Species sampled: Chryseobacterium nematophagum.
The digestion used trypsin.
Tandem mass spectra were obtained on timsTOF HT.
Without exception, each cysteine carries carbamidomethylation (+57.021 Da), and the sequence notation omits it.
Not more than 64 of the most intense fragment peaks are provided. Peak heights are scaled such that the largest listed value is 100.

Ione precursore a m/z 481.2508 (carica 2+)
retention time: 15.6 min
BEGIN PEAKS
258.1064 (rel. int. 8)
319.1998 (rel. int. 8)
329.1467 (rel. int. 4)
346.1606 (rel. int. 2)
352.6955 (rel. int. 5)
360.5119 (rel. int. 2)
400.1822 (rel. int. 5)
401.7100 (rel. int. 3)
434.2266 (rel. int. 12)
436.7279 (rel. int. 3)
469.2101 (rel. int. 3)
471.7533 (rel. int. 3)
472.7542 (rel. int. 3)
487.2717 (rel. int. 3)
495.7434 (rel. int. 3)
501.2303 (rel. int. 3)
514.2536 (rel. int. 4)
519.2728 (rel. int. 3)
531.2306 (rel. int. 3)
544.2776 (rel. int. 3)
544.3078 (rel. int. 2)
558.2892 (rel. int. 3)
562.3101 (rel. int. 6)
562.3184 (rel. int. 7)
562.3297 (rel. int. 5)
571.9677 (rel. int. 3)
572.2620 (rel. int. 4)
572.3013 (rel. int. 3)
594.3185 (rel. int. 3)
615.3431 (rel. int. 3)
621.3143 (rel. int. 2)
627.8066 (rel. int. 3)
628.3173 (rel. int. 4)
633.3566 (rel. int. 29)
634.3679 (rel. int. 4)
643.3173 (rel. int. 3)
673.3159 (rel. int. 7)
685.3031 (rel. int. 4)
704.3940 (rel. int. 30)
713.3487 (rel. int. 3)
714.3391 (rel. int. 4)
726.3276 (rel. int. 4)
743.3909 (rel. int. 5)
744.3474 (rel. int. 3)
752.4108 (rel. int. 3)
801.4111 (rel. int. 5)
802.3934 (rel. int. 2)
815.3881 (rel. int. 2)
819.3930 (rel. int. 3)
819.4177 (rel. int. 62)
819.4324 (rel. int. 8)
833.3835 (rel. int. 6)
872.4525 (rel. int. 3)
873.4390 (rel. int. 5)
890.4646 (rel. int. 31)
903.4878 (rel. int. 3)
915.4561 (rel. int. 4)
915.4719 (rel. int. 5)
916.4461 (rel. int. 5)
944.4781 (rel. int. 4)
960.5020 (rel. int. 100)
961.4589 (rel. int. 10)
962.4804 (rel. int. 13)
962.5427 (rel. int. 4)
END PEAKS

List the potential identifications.
* AADAAKDATK (prob. 0.99)

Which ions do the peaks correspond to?
- y3 +ATK, 319.1998
- y4 +D, 434.2266
- y5 +K, 562.3184
- y6 +A, 633.3566
- y7 +A, 704.3940
- y7++, 352.6955
- y8 +D, 819.4177
- y9 +A, 890.4646
- b3 +AAD, 258.1064
- b4 +A, 329.1467
- b5 +A, 400.1822
- b7 +KD, 643.3173
- b8 +A, 714.3391
- b9 +T, 815.3881
- y5-H2O, 544.3078
- y6-H2O, 615.3431
- y8-H2O, 801.4111
- y8-NH3, 802.3934
- y9-H2O, 872.4525
- y9-NH3, 873.4390
- y9-H2O++, 436.7279